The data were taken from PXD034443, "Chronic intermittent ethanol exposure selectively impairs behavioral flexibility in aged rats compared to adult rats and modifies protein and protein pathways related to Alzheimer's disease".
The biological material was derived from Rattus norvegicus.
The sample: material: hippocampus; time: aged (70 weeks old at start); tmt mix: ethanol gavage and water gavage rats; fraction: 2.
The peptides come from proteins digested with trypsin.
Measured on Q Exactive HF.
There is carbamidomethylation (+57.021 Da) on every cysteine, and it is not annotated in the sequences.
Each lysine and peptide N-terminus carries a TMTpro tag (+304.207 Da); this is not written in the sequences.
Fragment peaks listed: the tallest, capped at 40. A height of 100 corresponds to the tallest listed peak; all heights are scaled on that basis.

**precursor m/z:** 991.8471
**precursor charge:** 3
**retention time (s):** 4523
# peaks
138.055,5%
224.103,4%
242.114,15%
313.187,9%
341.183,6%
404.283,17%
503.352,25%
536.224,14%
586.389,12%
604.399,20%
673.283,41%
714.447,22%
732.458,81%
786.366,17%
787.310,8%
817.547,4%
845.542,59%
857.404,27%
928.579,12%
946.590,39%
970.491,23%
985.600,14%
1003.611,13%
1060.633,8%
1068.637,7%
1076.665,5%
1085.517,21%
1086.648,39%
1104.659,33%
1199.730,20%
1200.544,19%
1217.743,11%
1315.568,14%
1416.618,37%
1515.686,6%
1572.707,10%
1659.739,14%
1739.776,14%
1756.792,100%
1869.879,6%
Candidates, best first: {"VVTQLTGTLPSGVTDDDIAIHCNSR": "very strong"}
Molecular formula: C119[13C]7H210N34[15N]2O44S
Precursor mass error: -0.1 ppm
Matched intensity: 96%
Bond coverage: 21 of 24
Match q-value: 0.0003
Fragment assignments:
| m/z | ion |
|---|---|
| 224.103 | internal PSG-H2O |
| 242.114 | internal PSG |
| 341.183 | internal PSGV |
| 404.283 | b1 |
| 503.352 | b2 |
| 536.224 | y4 |
| 586.389 | b3-H2O |
| 604.399 | b3 |
| 673.283 | y5 |
| 714.447 | b4-H2O |
| 732.458 | b4 |
| 786.366 | y6 |
| 817.547 | a5 |
| 845.542 | b5 |
| 857.404 | y7 |
| 928.579 | b6-H2O |
| 946.590 | b6 |
| 970.491 | y8 |
| 985.600 | b7-H2O |
| 1003.611 | b7 |
| 1076.665 | a8 |
| 1085.517 | y9 |
| 1086.648 | b8-H2O |
| 1104.659 | b8 |
| 1199.730 | b9-H2O |
| 1200.544 | y10 |
| 1217.743 | b9 |
| 1315.568 | y11 |
| 1416.618 | y12 |
| 1515.686 | y13 |
| 1572.707 | y14 |
| 1659.739 | y15 |
| 1739.776 | y16-NH3 |
| 1756.792 | y16 |
| 1869.879 | y17 |